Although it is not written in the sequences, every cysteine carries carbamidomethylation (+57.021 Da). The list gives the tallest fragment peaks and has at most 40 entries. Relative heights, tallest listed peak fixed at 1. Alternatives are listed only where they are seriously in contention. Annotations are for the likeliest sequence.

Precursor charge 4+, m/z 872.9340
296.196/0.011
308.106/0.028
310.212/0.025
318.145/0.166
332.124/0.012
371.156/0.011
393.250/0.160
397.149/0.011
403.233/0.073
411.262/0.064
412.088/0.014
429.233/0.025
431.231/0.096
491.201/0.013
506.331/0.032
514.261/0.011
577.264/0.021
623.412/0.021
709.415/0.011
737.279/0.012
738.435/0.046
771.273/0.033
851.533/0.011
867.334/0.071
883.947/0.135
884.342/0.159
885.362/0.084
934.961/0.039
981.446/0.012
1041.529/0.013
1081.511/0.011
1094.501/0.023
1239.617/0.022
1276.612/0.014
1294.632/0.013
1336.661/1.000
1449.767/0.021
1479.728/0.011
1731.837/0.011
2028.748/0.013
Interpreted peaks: 308.11: b2; 310.21: internal PIV; 318.15: internal PGY; 371.16: internal DTPG; 411.26: internal PIVT; 431.23: internal PGYL; 623.41: internal PIVTLV; 709.42: y6; 771.27: b6; 867.33: b7-NH3; 883.95: y16^2; 1041.53: y19^2; 1094.50: b9; 1239.62: y11; 1276.61: b11-H2O; 1294.63: b11; 1336.66: y12; 1449.77: y13
Candidates, best first:
  FCDSFNIPIVTLVDTPGYLPGTDQEHNGIIR - 90%
PTMs: only the fixed ones | Chemical formula: C156H238N40O49S | Calculated mass: 3487.7082 Da | Error: -0.4 ppm | Matched intensity: 69% | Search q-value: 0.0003 | Taxon: Nitrososphaera viennensis | Neutral mass: 3487.707 Da | Residues the ladder does not order: F1-C2, D3-N6, I7-I9, V10-T11, V13-T15, P16-Y18, G21-E25, H26-R31

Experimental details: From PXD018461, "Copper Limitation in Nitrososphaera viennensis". The sample was sourced from Nitrososphaera viennensis EN76. Conditions of this sample: strain: EN76; material: cells; treatment: copper limitation (TETA chelator); time: 13 days; extract: TRIzol protein extract. Proteolysis was carried out with trypsin. The instrument in this experiment was Q Exactive Plus. Peaks come from MaxQuant's processed lists, in which most multiply charged fragments are given as 1+.